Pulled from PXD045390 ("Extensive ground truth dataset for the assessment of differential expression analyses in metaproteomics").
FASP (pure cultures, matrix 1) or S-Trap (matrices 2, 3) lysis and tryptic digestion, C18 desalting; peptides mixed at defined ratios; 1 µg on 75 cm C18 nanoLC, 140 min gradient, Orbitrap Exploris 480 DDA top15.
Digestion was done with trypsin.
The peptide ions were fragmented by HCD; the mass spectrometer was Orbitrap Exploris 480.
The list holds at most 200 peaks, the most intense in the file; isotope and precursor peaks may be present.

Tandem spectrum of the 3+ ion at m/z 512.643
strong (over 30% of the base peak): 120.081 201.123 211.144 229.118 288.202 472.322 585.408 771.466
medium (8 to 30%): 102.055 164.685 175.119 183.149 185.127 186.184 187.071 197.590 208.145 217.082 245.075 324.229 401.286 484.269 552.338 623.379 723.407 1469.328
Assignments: 175.119 y1 | 288.202 y2 | 401.286 y3 | 472.322 y4 | 585.408 y5 | 771.466 y7 | 229.118 b2 | 552.338 b5 | 623.379 b6 | 201.123 a2 | 183.149 internal PL-CO | 185.127 internal LA | 187.071 internal GE | 211.144 internal PL | 324.229 internal PLL | 102.055 imm E
Assignment: LDPLLAAAGELAILR (confidence 0.99)
Modifications: none
Elemental formula: C70H122N18O20
Matched intensity: 73%
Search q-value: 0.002